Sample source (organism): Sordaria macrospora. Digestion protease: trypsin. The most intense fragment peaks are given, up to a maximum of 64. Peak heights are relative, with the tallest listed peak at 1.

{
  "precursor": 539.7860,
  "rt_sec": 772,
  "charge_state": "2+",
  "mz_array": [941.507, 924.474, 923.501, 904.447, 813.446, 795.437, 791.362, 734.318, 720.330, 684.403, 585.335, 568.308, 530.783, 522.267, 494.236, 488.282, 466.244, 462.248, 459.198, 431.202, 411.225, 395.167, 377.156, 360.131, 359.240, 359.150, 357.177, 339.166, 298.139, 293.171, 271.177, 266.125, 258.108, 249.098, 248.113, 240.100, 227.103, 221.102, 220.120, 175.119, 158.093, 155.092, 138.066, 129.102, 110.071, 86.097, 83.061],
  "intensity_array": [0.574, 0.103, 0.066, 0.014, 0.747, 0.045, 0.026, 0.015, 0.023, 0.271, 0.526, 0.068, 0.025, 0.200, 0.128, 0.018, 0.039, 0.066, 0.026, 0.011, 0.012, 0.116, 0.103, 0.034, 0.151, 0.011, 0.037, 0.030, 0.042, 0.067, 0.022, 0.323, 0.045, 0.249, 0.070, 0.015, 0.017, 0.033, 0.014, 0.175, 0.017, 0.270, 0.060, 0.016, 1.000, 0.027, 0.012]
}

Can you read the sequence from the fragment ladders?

The precursor at m/z 539.7860 with charge 2+ has a neutral mass of 1077.557 Da.

Series: y; read from: C-terminus; start: water plus a proton (19.018):
y1 175.119: +156.101 = R
y3 359.240: +184.121 = perhaps A + L/I (order unknown)
y4 488.282: +129.042 = E
y5 585.335: +97.053 = P
y6 684.403: +99.068 = V
y7 813.446: +129.043 = E
y8 941.507: +128.061 = Q
Delta mass, final y ion to intact peptide (MH+): 137.06 = H

Beginning at a proton (1.007), read the b ions from the N-terminus:
b2 266.125: +265.118 = perhaps H + Q (order unknown)
b3 395.167: +129.042 = E
b4 494.236: +99.069 = V
b6 720.330: +226.094 = perhaps E + P (order unknown)
b7 791.362: +71.032 = A
b8 904.447: +113.085 = L/I
Delta mass, final b ion to full peptide (MH+ minus water): 156.11 = R

The matched peptide is HQEVPEALR, calculated mass 1077.557 Da. The steps do not tell L from I, so the letters chosen there are not shown by the ladders.

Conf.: confident, 99%
Assignments: 86.097 Imm-L/I, 110.071 Imm-H, 158.093 y1-NH3, 175.119 y1, 227.103 int PE, 240.100 int QE-H2O, 248.113 b2-H2O, 249.098 b2-NH3, 258.108 int QE, 266.125 b2, 271.177 y2-NH3, 293.171 y5^2, 298.139 int PEA, 339.166 int QEV-H2O, 357.177 int QEV, 359.240 y3, 377.156 b3-H2O, 395.167 b3, 411.225 int PEAL, 462.248 y8-H2O^2, 466.244 a4, 488.282 y4, 494.236 b4, 530.783 parent-H2O^2, 568.308 y5-NH3, 585.335 y5, 684.403 y6, 720.330 b6, 791.362 b7, 795.437 y7-H2O, 813.446 y7, 904.447 b8, 923.501 y8-H2O, 924.474 y8-NH3, 941.507 y8